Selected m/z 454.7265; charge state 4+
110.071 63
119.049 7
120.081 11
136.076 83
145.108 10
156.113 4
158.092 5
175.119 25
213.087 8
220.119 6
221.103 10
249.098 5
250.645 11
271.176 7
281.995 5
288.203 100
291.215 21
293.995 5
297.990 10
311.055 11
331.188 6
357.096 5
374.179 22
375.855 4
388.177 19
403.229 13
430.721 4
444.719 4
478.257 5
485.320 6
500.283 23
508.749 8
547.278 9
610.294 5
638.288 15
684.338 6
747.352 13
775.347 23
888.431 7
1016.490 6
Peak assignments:
* 175.119 = y1 +R
* 288.203 = y2 +I
* 403.229 = y3 +D
* 500.283 = y4 +P
* 250.645 = y4++
* 331.188 = b1 +(itraq4)-W
* 478.257 = b2 +F
* 638.288 = b3 +C(cam)
* 775.347 = b4 +H
* 388.177 = b4++
* 888.431 = b5 +I
* 444.719 = b5++
* 1016.490 = b6 +Q
* 508.749 = b6++
* 158.092 = y1-NH3
* 271.176 = y2-NH3
* 610.294 = a3
* 747.352 = a4
* 213.087 = internal-PD
* 110.071 = Imm-H
* 120.081 = Imm-F
* 136.076 = Imm-Y
* 145.108 = cleaved tag
Leading candidate: (itraq4)-WFC(cam)HIQHYPDIR
Probability correct: 99%
Molecular formula: C82[13C]3H118N23[15N]O19S; Theoretical neutral mass: 1814.8797 Da; Precursor error: -1.5 ppm; Intensity explained: 77%; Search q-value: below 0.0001; From protein: Eukaryotic translation elongation factor 1 epsilon-1 (Eef1e1, Q9D1M4); Organism: Mus musculus; Precursor neutral mass: 1814.877 Da; Stretches of unproven order: H7-Y8

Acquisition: Organism(s): Mus musculus. Sample conditions: material: sperm; itraq mix: Cmtm4 knockout and wild type. The peptides result from digestion with trypsin. Source instrument: Q Exactive.